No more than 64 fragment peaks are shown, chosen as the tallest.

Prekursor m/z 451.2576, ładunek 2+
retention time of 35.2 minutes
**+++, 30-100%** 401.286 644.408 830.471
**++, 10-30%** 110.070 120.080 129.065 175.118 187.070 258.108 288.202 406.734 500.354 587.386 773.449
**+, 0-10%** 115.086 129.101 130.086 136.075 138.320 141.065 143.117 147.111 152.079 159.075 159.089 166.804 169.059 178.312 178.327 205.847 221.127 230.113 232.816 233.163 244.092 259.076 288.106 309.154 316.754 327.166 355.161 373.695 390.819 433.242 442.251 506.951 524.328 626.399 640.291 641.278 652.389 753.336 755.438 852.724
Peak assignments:
175.118  y1
288.202  y2
401.286  y3
500.354  y4
587.386  y5
644.408  y6
773.449  y7
830.471  y8
129.065  b2
258.108  b3
626.399  y6-H2O
755.438  y7-H2O
406.734  y8-H2O++
230.113  a3
442.251  p-H2O++
159.075  int(GE-CO)
169.059  int(GE-H2O)
187.070  int(GE)
244.092  int(GEG)
Potential peptides:
- AGEGSVLIR, very strong
Modified residues: none
Molecular formula: C38H68N12O13
Calculated monoisotopic mass: 900.5029 Da
Error: -2.5 ppm
Backbone bonds with an ion: 8 of 8
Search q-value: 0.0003
Stretches of unproven order: none

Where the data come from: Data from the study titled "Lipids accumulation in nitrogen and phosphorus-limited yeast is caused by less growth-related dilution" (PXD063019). Species listed for the study: Yarrowia lipolytica and Rhodotorula toruloides. Recorded for this sample: strain: IFO0880; material: cells; method: label-free data-dependent acquisition, Orbitrap Fusion Lumos. The protease used was trypsin. Fragmentation was carried out by HCD.